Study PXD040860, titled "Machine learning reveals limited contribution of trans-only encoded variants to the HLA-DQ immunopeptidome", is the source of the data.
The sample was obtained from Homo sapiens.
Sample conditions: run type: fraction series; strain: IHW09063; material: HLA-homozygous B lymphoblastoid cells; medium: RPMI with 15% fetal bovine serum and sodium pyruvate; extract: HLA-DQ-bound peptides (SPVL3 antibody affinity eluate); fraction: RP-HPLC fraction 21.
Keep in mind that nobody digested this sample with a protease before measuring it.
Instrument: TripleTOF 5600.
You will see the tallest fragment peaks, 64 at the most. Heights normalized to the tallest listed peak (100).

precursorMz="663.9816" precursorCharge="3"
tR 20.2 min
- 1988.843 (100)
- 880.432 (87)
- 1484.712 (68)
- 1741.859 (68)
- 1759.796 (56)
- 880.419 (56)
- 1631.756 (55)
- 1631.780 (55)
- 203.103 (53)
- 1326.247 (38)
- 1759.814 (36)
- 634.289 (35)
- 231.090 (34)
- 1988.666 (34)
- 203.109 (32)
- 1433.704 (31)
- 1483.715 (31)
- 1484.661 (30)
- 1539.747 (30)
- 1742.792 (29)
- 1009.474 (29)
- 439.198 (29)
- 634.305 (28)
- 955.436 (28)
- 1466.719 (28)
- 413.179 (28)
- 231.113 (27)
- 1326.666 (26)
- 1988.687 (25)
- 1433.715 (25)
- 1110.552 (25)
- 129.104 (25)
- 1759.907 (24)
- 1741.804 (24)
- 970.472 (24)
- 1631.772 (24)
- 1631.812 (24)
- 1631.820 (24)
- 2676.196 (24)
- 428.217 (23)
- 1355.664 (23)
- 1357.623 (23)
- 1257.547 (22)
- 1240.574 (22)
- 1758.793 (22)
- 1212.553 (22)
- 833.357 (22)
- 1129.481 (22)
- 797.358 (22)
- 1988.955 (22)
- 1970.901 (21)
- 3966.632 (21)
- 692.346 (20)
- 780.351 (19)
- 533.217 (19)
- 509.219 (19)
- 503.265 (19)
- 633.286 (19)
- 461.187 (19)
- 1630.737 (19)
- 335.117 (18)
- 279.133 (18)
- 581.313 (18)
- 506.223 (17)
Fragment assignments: y5 = 503.27, y6 +M = 634.31, y7 +Y = 797.36, y12(2+) = 692.35, y13 +T = 1484.71, y14 +F = 1631.77, y15 +Q = 1759.81, y15(2+) = 880.42, b2 +TE = 231.09, b4 +QF = 506.22, y7-17 = 780.35, y13-18 = 1466.72, y15-18 = 1741.80, y15-17 = 1742.79, a2 = 203.10
Candidate: TEQFTAMRDLYMKNGQG
Probability: 90%
Other candidates: none found
Modified residues: none; Formula: C84H132N24O28S2; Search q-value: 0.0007; Residues whose order the peaks leave open: T1-E2, A6-L10, K13-G17